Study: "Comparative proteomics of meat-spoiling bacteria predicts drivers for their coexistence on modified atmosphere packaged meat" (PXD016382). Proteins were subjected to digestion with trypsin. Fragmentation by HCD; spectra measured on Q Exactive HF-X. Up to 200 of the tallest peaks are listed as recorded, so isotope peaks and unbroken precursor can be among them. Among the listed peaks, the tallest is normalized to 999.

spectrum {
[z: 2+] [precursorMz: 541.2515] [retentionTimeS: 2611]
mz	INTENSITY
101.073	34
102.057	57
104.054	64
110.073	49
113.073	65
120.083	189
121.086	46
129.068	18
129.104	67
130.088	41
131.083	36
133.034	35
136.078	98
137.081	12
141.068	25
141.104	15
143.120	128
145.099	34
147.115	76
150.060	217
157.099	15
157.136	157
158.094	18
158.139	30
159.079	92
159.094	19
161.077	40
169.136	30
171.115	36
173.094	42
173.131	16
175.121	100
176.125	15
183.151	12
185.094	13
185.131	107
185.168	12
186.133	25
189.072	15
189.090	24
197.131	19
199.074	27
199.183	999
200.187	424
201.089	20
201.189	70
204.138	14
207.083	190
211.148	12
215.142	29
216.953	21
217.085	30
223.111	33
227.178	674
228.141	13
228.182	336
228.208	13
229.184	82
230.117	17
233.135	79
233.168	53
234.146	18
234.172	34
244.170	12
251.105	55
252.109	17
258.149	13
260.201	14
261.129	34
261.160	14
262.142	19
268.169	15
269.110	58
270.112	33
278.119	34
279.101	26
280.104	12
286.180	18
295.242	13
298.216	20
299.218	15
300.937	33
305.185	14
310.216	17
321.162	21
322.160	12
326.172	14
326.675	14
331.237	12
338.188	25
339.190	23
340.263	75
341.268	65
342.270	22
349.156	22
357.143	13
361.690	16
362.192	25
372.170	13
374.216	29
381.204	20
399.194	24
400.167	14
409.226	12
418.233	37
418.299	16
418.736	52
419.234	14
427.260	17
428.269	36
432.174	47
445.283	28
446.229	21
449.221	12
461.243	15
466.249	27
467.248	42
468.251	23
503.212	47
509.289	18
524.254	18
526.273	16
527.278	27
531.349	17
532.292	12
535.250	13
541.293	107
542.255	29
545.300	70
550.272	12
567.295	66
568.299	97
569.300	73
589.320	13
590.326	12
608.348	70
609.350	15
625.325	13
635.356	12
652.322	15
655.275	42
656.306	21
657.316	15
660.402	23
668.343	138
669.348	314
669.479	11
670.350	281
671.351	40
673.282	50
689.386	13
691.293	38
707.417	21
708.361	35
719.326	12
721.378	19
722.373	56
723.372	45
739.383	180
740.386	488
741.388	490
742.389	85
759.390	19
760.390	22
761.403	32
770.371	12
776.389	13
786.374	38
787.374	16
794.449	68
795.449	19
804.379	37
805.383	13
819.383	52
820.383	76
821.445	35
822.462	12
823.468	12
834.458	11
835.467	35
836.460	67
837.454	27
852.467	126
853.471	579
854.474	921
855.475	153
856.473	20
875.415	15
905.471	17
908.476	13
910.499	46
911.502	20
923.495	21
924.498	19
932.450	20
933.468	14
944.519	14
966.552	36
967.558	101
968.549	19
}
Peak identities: 150.060 [y1 +M], 207.083 [y2 +G], 278.119 [y3 +A], 269.110 [b2 +MH], 432.174 [b3 +Y], 503.212 [b4 +A], 691.293 [b6 +ST], 804.379 [b7 +L], 875.415 [b8 +A], 932.450 [b9 +G], 189.072 [y2-18], 673.282 [b6-18], 786.374 [b7-18], 776.389 [a7], 104.054 [imm(M)], 110.073 [imm(H)], 136.078 [imm(Y)], 137.081 [imm(Y) 13C], 787.374 [b7-18 13C], 805.383 [b7 13C]
Candidate: MHYASTLAGM (0.90)
Mass error: +14.1 ppm
Explained intensity: 8%
Backbone bonds with an ion: 7 of 9
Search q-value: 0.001
Organism: Leuconostoc gelidum
Order taken from the database: M1-H2, S5-T6